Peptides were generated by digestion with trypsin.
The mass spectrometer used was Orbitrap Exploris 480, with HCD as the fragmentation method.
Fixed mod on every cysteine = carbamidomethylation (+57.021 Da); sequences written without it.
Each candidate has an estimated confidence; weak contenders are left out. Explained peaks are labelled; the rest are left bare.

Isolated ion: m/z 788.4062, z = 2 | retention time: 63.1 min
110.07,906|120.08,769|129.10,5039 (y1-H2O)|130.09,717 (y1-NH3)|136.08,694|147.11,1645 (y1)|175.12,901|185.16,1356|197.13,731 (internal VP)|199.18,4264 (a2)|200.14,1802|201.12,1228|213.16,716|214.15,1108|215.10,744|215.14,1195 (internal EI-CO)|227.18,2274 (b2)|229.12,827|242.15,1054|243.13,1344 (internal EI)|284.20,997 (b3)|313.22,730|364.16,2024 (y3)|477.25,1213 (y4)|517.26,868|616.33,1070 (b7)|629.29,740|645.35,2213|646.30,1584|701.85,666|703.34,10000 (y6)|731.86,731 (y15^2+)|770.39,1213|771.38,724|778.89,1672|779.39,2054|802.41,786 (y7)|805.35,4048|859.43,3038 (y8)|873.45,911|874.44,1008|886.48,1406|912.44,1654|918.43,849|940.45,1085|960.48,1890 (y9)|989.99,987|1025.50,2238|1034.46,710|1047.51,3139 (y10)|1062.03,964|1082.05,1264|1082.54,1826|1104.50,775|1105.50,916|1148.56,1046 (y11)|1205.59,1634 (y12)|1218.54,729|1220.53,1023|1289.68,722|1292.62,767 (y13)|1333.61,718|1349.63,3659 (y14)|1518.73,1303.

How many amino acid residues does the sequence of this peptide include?
The peptide has 16 residues.

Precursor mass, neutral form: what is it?
In daltons, 1574.798, from (m/z − 1.00728) × 2.

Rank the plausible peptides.
ILGSGTSTGVPEIGCK (0.99)

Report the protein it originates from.
Phosphoribosyl 1,2-cyclic phosphodiesterase (phnP, A0A6N2W0W4, Bacteroides intestinalis), residues 5 to 20 (shared; other genes: 3).

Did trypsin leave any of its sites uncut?
The peptide contains none.

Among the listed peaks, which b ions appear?
b2, b3 and b7.